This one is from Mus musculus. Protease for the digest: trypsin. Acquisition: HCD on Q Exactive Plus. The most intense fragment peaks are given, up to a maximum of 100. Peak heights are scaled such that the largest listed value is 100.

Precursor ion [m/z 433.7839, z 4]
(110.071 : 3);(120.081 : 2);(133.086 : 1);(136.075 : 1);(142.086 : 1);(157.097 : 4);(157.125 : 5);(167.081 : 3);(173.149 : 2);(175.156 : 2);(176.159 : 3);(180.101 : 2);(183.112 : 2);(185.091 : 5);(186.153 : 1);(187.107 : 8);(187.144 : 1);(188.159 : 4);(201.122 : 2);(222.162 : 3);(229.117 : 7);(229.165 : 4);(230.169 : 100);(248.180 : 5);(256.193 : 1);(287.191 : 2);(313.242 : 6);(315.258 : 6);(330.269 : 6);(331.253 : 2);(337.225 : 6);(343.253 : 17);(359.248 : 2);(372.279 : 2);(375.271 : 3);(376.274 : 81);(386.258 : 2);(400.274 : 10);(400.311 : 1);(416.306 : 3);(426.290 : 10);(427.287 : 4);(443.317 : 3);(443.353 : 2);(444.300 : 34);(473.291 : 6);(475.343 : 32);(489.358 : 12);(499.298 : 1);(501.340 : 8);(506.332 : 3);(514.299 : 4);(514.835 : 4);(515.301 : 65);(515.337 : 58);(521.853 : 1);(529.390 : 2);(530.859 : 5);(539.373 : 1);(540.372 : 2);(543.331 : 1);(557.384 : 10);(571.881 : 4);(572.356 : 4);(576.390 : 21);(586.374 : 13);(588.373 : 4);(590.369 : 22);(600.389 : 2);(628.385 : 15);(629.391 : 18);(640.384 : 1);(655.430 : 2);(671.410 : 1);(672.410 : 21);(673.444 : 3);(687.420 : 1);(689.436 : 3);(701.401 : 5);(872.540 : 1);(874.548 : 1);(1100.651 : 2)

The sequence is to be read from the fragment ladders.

With a charge of 4+, the precursor at m/z 433.7839 amounts to 1731.106 Da as a neutral molecule.

y ladder from the C-terminus, baseline water + proton = 19.018:
y1 376.274: +357.256 = K(+229.16)
y2 475.343: +99.069 = V
y3 590.369: +115.026 = D
MH+ - last y ion: 1141.74 = a gap (residues unknown)

b series | from N-terminus | start H+ (1.007):
b1 343.253: +342.246 = L/I with the terminal +229.16
b2 444.300: +101.047 = T
b3 557.384: +113.084 = L/I
b4 672.410: +115.026 = D

The complement of y 590.369 lies 470.34 from b 672.410: tentatively K(+229.16) + L/I, order unknown

What the steps support is [TMT6plex]-LTLD[470.34 Da]DVK[TMT6plex]; they leave the rest open. Read L as L or I.

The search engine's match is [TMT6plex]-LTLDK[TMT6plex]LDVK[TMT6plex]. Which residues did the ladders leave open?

470.34 Da is K[TMT6plex]L, whose residues add up to 470.342.
Peptide mass: 1731.111 Da (calculated).

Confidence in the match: secure
Interpreted peaks: 201.12 [int. LD-CO]; 229.12 [int. LD]; 230.17 [tag ion]; 315.26 [a1]; 343.25 [b1]; 359.25 [y1-NH3]; 376.27 [y1]; 416.31 [a2]; 426.29 [b2-H2O]; 444.30 [b2]; 473.29 [int. DK[TMT6plex]]; 475.34 [y2]; 506.33 [b5-H2O++]; 515.34 [b5++]; 521.85 [y5-H2O++]; 529.39 [a3]; 530.86 [y5++]; 539.37 [b3-H2O]; 557.38 [b3]; 571.88 [b6++]; 572.36 [y3-H2O]; 586.37 [int. LDK[TMT6plex]]; 588.37 [y6++]; 590.37 [y3]; 629.39 [b7++]; 672.41 [b4]; 687.42 [int. TLDK[TMT6plex]]; 701.40 [int. DK[TMT6plex]LD]